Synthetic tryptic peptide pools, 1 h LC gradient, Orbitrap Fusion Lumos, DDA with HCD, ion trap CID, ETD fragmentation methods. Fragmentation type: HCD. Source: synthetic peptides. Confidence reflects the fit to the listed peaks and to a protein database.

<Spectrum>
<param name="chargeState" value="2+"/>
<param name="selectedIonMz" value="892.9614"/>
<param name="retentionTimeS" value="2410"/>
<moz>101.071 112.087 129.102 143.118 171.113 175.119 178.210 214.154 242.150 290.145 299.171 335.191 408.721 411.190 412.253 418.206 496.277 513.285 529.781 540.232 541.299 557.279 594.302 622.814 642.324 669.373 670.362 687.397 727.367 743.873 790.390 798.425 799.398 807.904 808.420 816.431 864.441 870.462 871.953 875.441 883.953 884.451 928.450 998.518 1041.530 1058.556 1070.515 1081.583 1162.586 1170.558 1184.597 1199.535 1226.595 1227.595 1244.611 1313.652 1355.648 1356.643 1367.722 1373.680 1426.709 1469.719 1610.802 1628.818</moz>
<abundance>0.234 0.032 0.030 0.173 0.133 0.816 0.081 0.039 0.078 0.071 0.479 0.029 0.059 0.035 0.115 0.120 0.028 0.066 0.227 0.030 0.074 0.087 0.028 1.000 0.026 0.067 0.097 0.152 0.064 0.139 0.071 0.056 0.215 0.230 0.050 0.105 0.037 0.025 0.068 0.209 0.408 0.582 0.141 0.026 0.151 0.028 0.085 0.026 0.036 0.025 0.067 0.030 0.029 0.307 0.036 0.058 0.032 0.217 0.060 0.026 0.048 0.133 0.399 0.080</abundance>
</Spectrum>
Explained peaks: y1 +R = 175.12 | y2 +D = 290.15 | y3 +Q = 418.21 | y5 +LR = 687.40 | y6 +E = 816.43 | y8 +LE = 1058.56 | y8(2+) = 529.78 | y9(2+) +E = 594.30 | y10 +G = 1244.61 | y10(2+) = 622.81 | y11 +E = 1373.68 | y12(2+) +L = 743.87 | y13(2+) +Q = 807.90 | y14(2+) +L = 864.44 | b2 +GL = 171.11 | b3 +Q = 299.17 | b4 +L = 412.25 | b5 +E = 541.30 | b7 +GE = 727.37 | b12 = 1367.72 | b14 +QD = 1610.80 | y4-NH3 = 557.28 | y5-H2O = 669.37 | y5-NH3 = 670.36 | y6-H2O = 798.43 | y6-NH3 = 799.40 | y7-NH3 = 928.45 | y8-NH3 = 1041.53 | y9-NH3 = 1170.56 | y10-H2O = 1226.60 | y10-NH3 = 1227.60 | y11-H2O = 1355.65 | y11-NH3 = 1356.64 | y12-NH3 = 1469.72 | a2 = 143.12 | precursor-H2O(2+) = 883.95 | precursor-NH3(2+) = 884.45 | internal LQ-CO = 214.15 | internal LQ = 242.15 | internal LRQD = 513.29 | imm. Q = 101.07 | imm. R-NH3 = 112.09
Interpretation: GLQLEGELEELRQDR
Chance of being right: 0.99
Chemical formula: C74H125N23O28 | Calculated mass: 1783.9064 Da | Precursor mass error: +1.0 ppm | Share of listed intensity explained: 86% | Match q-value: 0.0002